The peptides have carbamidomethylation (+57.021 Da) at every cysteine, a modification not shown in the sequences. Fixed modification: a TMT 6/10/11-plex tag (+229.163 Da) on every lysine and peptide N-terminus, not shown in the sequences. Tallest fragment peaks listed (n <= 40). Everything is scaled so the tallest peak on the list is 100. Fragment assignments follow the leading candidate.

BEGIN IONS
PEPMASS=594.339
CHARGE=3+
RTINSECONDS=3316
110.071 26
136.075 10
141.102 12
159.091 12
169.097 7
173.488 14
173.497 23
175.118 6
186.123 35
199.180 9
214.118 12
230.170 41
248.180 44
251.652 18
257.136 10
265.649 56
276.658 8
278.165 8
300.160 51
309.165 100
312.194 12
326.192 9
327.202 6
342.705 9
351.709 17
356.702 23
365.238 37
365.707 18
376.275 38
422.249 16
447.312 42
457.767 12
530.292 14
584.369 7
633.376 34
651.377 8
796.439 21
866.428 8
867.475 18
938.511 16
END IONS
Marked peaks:
y1 376.275
y2 447.312
y4 633.376
y5 796.439
y6 867.475
y7 938.511
b2 530.292
b2^2 265.649
b3^2 309.165
b4^2 365.707
b5^2 422.249
b6^2 457.767
b3-18^2 300.160
b4-18^2 356.702
a1 365.238
imm(H) 110.071
imm(Y) 136.075
whole tag 230.170
Suggested sequence: YHSLLAAYGEAK - very strong
Mods: only the fixed ones
Calculated mass: 1779.9925 Da
Bonds covered: 9 of 11
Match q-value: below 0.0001
Observed mass: 1779.995 Da
Stretches of unproven order: Y1-H2, G9-E10

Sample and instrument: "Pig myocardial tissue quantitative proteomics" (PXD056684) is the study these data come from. The sample is from Sus scrofa domesticus. Conditions of this sample: strain: Large White; material: myocardial tissue. Cleavage enzyme: trypsin. Fragmentation: HCD; instrument: Orbitrap Fusion.